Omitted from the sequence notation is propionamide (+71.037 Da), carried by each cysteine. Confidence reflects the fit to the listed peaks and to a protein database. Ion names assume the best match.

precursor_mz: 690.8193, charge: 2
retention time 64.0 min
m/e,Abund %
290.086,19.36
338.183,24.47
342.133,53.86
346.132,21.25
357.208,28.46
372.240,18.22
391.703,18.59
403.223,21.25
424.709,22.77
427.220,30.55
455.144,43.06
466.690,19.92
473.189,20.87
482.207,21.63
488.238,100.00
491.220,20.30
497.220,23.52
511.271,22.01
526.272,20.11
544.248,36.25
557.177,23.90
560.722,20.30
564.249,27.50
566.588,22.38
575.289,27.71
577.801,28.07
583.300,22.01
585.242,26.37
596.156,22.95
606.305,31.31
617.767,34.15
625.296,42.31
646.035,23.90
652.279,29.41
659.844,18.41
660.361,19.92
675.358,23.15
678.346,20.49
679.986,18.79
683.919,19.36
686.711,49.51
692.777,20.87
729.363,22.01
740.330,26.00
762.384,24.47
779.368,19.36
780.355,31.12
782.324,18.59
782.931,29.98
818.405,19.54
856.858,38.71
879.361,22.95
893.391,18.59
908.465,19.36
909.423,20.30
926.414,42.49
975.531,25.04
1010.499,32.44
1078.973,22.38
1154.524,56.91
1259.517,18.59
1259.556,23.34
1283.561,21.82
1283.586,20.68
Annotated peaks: 342.13 is b3; 488.24 is y4; 544.25 is b10-H2O++; 617.77 is b11++; 625.30 is y5; 740.33 is y6; 893.39 is b8; 926.41 is y8; 1154.52 is y10; 1283.59 is y11
Proposed peptide: PEDISVDHPDEK
Estimated probability: 99%
Modified residues: none; Elemental formula: C58H89N15O24; Monoisotopic mass: 1379.6205 Da; Error: +2.6 ppm; Share of listed intensity explained: 25%; Bonds covered: 8 of 11; Source protein: Spectrin beta chain, non-erythrocytic 1 (SPTBN1, Q01082); Taxon: Homo sapiens

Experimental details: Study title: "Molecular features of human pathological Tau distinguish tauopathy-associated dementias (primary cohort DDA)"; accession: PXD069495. The origin of the sample is Homo sapiens. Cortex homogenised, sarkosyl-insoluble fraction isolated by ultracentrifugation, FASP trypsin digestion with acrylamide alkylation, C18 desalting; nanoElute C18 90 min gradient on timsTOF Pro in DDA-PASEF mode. Sample conditions: material: cerebral cortex; clinical group: chronic traumatic encephalopathy; extract: sarkosyl-insoluble fraction. Peptides were generated by digestion with trypsin. Acquired on timsTOF Pro.